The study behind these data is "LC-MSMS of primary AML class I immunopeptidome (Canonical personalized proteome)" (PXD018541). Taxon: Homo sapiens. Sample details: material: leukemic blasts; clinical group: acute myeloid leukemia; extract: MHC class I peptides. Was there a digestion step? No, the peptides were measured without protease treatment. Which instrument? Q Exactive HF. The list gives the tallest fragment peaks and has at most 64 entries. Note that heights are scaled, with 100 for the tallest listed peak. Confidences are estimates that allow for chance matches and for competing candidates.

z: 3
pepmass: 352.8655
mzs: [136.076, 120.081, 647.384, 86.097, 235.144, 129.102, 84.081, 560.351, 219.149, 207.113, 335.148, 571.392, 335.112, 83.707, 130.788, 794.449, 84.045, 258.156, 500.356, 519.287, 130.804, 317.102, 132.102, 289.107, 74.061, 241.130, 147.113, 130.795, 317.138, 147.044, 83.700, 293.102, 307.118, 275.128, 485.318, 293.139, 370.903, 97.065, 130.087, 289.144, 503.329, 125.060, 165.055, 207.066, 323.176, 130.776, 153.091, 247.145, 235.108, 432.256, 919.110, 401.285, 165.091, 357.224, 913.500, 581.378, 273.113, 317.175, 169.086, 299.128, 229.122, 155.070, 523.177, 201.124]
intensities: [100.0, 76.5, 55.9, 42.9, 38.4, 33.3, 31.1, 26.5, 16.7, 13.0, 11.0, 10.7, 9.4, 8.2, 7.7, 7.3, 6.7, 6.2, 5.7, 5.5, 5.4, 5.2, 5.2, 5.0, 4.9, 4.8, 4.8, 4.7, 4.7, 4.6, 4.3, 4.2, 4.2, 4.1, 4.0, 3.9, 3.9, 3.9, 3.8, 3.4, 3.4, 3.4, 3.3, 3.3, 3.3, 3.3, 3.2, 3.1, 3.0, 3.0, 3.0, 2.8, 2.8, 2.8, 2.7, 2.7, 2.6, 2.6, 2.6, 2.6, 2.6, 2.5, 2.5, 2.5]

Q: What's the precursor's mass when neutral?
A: The m/z less the proton mass (1.00728), all multiplied by 3, is 1055.575 Da.

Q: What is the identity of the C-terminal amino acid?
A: Lysine (K)

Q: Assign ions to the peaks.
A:
ion	m/z
y1 2+	74.06
K-NH3 immonium	84.08
L/I immonium	86.10
F immonium	120.08
y1-H2O	129.10
y1-NH3	130.09
Y immonium	136.08
y1	147.11
internal-FS-CO	207.11
internal-VF-CO	219.15
internal-FS	235.11
a2	235.14
internal-VF	247.15
internal-SRL	357.22
y4-H2O	485.32
y4	503.33
y5	560.35
y6	647.38
y7	794.45

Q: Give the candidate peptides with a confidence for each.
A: YVFSGSRLK (0.99)

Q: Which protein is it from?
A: Staphylococcal nuclease domain-containing protein 1 (SND1, Q7KZF4), residues 533 to 541.

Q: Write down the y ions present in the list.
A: y1, y4, y5, y6 and y7.